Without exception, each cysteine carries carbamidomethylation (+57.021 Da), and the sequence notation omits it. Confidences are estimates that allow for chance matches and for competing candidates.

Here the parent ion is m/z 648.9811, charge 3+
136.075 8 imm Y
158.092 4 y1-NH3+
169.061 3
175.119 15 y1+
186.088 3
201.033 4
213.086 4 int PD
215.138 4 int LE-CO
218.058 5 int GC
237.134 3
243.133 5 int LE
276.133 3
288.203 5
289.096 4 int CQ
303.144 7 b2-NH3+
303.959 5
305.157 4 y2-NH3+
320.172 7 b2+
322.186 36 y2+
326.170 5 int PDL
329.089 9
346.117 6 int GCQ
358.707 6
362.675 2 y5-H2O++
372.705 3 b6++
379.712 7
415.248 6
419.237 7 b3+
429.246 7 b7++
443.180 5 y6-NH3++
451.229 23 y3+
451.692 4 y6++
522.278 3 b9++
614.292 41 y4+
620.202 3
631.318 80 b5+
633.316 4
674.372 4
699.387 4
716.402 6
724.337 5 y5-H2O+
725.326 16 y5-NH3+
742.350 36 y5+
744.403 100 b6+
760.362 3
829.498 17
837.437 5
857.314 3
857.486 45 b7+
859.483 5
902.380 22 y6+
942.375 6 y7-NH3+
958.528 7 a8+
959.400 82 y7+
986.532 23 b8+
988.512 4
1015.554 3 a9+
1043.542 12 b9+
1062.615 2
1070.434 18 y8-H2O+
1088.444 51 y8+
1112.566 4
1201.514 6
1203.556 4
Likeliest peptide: YRVPDLLEGCQYEFR
Assignment confidence: 99%
Could also be: none found
Modified residues: only the fixed ones | Calculated mass: 1943.9200 Da | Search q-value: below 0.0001 | Source protein: Titin (Ttn, A2ASS6) | Order taken from the database: Y1-R2, P4-D5

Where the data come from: The material is from Mus musculus. Proteolytic enzyme: trypsin. Acquisition details: instrument Q Exactive HF, fragmentation HCD.